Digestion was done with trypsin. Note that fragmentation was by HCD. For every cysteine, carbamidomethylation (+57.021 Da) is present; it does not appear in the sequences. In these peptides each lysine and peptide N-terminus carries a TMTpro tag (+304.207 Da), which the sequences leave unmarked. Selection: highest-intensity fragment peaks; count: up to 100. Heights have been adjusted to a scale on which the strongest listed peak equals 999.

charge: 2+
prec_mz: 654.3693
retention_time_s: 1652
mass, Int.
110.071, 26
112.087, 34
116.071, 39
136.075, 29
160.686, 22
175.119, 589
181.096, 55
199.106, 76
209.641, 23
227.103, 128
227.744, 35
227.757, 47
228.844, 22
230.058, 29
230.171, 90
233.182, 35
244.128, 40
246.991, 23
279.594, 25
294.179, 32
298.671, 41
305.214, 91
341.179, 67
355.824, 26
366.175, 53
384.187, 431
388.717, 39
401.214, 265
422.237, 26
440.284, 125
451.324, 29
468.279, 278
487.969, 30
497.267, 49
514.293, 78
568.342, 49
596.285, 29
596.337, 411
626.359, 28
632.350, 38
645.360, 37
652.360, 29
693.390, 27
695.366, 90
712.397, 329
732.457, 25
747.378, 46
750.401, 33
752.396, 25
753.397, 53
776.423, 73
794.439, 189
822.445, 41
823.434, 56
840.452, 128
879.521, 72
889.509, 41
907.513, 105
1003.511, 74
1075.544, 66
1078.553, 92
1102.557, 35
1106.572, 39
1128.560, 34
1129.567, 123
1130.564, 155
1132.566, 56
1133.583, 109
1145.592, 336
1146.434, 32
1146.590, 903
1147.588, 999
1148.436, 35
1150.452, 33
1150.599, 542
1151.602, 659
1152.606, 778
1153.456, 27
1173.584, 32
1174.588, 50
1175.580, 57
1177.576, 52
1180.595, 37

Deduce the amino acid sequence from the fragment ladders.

The neutral mass calculated from the precursor m/z 654.3693 and charge 2+ is 1306.724 Da.

For the y series, read from the C-terminus and start from water plus a proton (19.018):
y1 175.119: +156.101 = R
y3 401.214: +226.095 = maybe E + P; order not shown
y4 514.293: +113.079 = L/I
y6 712.397: +198.104 = maybe P + T; order not shown
y7 840.452: +128.055 = Q
Difference between MH+ and the last y ion: 467.28 = Y with the terminal +304.21

The b ions, taken from the N-terminus, build up from a proton (1.007):
b1 468.279: +467.272 = Y with the terminal +304.21
b2 596.337: +128.058 = Q
b3 693.390: +97.053 = P
b4 794.439: +101.049 = T
b5 907.513: +113.074 = L/I
From the final b ion to the whole peptide (MH+ minus water): 382.21 = a gap (residues unknown)

Putting the steps together: YQPTL<gap 226.095>R. This is not a full sequence. Mass does not tell L from I, so L stands for either.

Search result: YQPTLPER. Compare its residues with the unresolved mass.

226.095 Da is PE, whose residues add up to 226.095.
Peptide mass: 1306.721 Da (calculated).

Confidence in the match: very high
Explained peaks:
ion	m/z
immonium R-NH3	112.087
immonium Y	136.075
y1	175.119
whole tag	305.214
y3-NH3	384.187
y3	401.214
a1	440.284
b1	468.279
y4-NH3	497.267
y4	514.293
a2	568.342
b2	596.337
p-H2O²⁺	645.360
b3	693.390
y6-NH3	695.366
y6	712.397
b4-H2O	776.423
b4	794.439
y7-H2O	822.445
y7-NH3	823.434
y7	840.452
a5	879.521
b5-H2O	889.509
b5	907.513